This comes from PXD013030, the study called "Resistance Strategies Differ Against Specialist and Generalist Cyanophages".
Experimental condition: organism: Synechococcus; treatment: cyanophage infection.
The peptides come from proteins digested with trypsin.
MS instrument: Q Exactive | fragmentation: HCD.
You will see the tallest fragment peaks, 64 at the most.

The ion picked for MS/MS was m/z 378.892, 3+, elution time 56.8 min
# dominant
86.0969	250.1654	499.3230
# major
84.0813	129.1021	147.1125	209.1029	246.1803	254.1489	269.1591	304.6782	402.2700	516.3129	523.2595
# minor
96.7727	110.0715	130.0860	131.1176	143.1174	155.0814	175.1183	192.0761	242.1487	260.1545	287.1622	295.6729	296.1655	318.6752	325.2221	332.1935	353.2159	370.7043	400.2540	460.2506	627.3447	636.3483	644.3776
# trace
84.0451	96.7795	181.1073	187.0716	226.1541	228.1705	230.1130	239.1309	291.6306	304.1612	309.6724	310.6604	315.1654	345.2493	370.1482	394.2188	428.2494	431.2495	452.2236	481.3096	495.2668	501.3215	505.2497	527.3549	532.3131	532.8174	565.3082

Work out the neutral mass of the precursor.
With 1.00728 as the proton mass, (m/z − 1.00728) × 3 = 1133.654 Da.

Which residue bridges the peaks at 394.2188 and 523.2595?
The gap equals 129.0407 and corresponds to glutamate (E), which has a residue mass of 129.0426.

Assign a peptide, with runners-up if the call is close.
{"AHKGELPGVVK": "very high, 99%"}

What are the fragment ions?
147.1125,y1
246.1803,y2
345.2493,y3
402.2700,y4
499.3230,y5
250.1654,y5++
532.3131,y10++
209.1029,b2
394.2188,b4
523.2595,b5
636.3483,b6
318.6752,b6++
129.1021,y1-H2O
130.0860,y1-NH3
228.1705,y2-H2O
505.2497,b5-H2O
309.6724,b6-H2O++
181.1073,a2
495.2668,a5
155.0814,int(PG)
187.0716,int(GE)
254.1489,int(PGV)
315.1654,int(KGE)
353.2159,int(PGVV)
428.2494,int(KGEL)
452.2236,int(HKGE)
84.0451,imm E-H2O
84.0813,imm K-NH3
86.0969,imm L/I
110.0715,imm H
532.8174,y10++ isotope

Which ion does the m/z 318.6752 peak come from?
The peak at m/z 318.6752 comes from b6++, that is, the first 6 residues (AHKGEL), charge 2+.

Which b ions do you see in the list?
b2, b4, b5 and b6.